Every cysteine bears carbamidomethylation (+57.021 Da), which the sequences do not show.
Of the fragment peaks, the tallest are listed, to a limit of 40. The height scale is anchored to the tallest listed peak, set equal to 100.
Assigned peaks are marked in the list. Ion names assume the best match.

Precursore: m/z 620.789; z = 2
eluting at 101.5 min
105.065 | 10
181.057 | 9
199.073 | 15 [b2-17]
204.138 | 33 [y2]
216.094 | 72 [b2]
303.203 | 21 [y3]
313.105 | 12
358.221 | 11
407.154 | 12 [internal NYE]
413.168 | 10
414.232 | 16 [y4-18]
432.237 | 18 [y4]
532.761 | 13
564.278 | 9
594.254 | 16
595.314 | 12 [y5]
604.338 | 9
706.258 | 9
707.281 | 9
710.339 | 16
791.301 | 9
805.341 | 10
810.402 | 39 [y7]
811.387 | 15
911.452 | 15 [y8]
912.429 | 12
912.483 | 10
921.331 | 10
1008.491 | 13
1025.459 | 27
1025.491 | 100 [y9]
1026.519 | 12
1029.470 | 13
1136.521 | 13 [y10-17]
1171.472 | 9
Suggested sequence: SQNTTNYEVGK
Confidence: 99%
Modified residues: none | Elemental formula: C51H81N15O21 | Monoisotopic mass: 1239.5731 Da | Intensity explained: 57% | Bond coverage: 7 of 10 | Observed mass: 1239.563 Da

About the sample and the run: Sample conditions: organism: Helicobacter pylori. Peptides were generated by digestion with trypsin.